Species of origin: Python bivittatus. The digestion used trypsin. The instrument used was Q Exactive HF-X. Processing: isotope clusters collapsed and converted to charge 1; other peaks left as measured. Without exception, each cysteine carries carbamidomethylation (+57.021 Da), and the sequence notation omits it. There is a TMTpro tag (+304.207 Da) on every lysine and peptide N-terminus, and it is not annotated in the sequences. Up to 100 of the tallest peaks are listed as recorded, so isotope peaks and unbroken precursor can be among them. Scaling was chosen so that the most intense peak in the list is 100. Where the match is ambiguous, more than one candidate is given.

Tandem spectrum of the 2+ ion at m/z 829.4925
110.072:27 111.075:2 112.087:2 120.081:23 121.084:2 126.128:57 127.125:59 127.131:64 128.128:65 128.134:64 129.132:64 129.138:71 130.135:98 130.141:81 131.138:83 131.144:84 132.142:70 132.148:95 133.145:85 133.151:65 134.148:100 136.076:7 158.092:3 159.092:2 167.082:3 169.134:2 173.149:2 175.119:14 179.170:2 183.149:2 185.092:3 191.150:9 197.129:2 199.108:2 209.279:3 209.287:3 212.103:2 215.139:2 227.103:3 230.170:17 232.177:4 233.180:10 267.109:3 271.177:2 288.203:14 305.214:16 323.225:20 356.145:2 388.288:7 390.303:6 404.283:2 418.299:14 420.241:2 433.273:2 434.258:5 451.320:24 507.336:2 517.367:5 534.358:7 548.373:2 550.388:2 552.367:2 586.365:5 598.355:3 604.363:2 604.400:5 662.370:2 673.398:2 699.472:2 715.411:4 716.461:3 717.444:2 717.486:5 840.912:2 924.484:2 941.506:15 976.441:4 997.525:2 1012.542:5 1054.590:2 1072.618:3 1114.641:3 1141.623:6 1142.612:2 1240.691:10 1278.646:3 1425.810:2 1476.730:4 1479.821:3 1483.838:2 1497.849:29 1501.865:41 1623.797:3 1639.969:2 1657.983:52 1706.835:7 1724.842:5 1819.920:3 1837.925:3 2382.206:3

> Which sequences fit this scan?
LVSLPEEIGQLR
Match probability: 99%
Alternative assignments: none close

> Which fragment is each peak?
175.119 y1
288.203 y2
586.365 y5
715.411 y6
941.506 y8
1054.590 y9
1141.623 y10
1240.691 y11
418.299 b1
517.367 b2
604.400 b3
717.486 b4
1072.618 b7
158.092 y1-NH3
271.177 y2-NH3
924.484 y8-NH3
699.472 b4-H2O
390.303 a1
1657.983 parent
356.145 internal-PEE
112.087 R-NH3 immonium
305.214 intact tag
126.128 tag reporter
127.125 tag reporter
127.131 tag reporter
128.128 tag reporter
128.134 tag reporter
129.132 tag reporter
129.138 tag reporter
130.135 tag reporter
130.141 tag reporter
131.138 tag reporter
131.144 tag reporter
132.142 tag reporter
132.148 tag reporter
133.145 tag reporter
133.151 tag reporter
134.148 tag reporter

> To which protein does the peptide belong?
Leucine-rich repeat and calponin homology domain-containing protein 3 (LRCH3, A0A9F2WD13), residues 84 to 95.

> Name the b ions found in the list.
b1, b2, b3, b4 and b7.

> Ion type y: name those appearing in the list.
y1, y2, y5, y6, y8, y9, y10 and y11.

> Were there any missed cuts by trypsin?
Missed sites: 0.